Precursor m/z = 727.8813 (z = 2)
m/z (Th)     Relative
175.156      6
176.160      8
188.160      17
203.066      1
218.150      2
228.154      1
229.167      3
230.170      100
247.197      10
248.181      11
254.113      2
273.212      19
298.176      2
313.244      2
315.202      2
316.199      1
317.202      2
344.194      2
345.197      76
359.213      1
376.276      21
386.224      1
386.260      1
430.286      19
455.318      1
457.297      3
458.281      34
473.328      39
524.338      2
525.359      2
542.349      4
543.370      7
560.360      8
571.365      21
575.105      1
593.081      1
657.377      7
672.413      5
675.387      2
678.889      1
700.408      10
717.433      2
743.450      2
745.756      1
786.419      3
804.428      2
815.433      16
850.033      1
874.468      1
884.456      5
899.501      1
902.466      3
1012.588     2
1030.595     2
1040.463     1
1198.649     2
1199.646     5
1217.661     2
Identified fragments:
- tag ion, 230.170
- a(1), 317.202
- b(1), 345.197
- y(1), 376.276
- a(2), 430.286
- y(2)-H2O, 455.318
- b(2), 458.281
- y(2), 473.328
- y(3)-H3PO4, 542.349
- a(3), 543.370
- b(3), 571.365
- y(4)-H3PO4, 657.377
- a(4), 672.413
- precursor-H3PO4++, 678.889
- b(4), 700.408
- y(5)-H3PO4, 786.419
- b(5), 815.433
- b(6)-H3PO4, 884.456
- y(6)-H3PO4, 899.501
- y(7)-H3PO4, 1012.588
Leading candidate: (+229.16)-DLLEDS(+79.97)PK(+229.16) (0.99)
Mods: a TMT 6/10/11-plex tag on the N-terminus, phosphorylation on S6 and a TMT 6/10/11-plex tag on K8
Theoretical neutral mass: 1453.7471 Da
Precursor mass error: +0.6 ppm
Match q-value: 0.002
Organism: Homo sapiens
Peptide ends: one end was not made by the enzyme
Stretches of unproven order: none

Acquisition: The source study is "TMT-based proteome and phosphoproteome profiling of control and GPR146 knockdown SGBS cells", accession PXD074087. Sampled organism(s): Homo sapiens. The protease here was trypsin. MS instrument: Orbitrap Fusion Lumos | fragmentation: HCD.